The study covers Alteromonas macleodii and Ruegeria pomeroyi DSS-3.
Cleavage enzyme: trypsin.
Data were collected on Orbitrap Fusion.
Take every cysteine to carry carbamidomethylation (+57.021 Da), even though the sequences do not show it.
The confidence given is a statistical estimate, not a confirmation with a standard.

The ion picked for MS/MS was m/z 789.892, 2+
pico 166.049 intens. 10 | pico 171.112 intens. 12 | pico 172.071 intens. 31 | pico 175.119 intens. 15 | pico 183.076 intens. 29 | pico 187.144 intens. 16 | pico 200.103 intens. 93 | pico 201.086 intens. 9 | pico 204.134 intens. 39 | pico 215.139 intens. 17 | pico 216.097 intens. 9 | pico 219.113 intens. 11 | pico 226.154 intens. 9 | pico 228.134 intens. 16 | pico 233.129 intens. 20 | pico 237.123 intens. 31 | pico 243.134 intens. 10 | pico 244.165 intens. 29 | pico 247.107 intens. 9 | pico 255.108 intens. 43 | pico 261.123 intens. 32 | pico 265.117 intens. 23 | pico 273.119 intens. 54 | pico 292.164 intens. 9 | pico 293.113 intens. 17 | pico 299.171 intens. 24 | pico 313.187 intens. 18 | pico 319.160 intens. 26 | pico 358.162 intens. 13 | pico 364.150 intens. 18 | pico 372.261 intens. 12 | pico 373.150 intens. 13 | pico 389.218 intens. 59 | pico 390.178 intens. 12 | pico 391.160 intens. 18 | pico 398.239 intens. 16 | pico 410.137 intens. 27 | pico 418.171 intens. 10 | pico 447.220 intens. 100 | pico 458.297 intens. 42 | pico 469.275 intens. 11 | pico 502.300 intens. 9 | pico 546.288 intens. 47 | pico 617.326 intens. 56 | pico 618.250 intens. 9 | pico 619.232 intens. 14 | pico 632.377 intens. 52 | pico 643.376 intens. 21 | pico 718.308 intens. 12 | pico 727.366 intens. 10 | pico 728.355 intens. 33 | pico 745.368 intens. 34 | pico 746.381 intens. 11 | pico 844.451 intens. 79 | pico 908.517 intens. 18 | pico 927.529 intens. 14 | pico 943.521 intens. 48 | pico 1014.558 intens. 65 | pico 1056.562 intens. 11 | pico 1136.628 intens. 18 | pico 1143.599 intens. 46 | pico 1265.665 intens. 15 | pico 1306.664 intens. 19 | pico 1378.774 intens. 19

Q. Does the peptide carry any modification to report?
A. No modifications to list.

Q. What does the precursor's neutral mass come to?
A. 1577.769 Da, calculated as (m/z − 1.00728) × 2.

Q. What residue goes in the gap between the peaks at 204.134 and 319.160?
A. A residue mass of 115.027, that of aspartate (D), matches the observed gap of 115.026.

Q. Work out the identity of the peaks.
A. y2+ +GK = 204.134; y3+ +D = 319.160; y5+ +GA = 447.220; y6+ +V = 546.288; y7+ +A = 617.326; y9+ +VQ = 844.451; y10+ +V = 943.521; y11+ +A = 1014.558; y12+ +E = 1143.599; y13+ +Y = 1306.664; b2+ +GN = 172.071; b3+ +T = 273.119; y8-H2O+ = 727.366; y8-NH3+ = 728.355; b3-H2O+ = 255.108; b4-H2O+ = 418.171; b6-H2O+ = 618.250; b6-NH3+ = 619.232; b7-NH3+ = 718.308; internal-AV = 171.112; internal-EA-H2O = 183.076; internal-QA = 200.103; internal-EA = 201.086; internal-NT = 216.097; internal-VQ = 228.134; internal-TY-CO = 237.123; internal-TY-H2O = 247.107; internal-TY = 265.117; internal-YE = 293.113; internal-VQA = 299.171; internal-YEA = 364.150; internal-AVVQ = 398.239

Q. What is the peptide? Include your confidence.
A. GNTYEAVVQAVGADGK
How sure: 99%

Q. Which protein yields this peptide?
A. Uncharacterized protein (SPO1364a, V5UYE9, Ruegeria pomeroyi), residues 116 to 131.

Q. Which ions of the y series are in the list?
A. y2, y3, y5, y6, y7, y9, y10, y11, y12 and y13.

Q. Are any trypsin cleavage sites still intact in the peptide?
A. Missed cleavages: none.

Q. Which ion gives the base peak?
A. The peak at m/z 447.220 belongs to y5+, i.e. the last 5 residues (GADGK), charge 1+.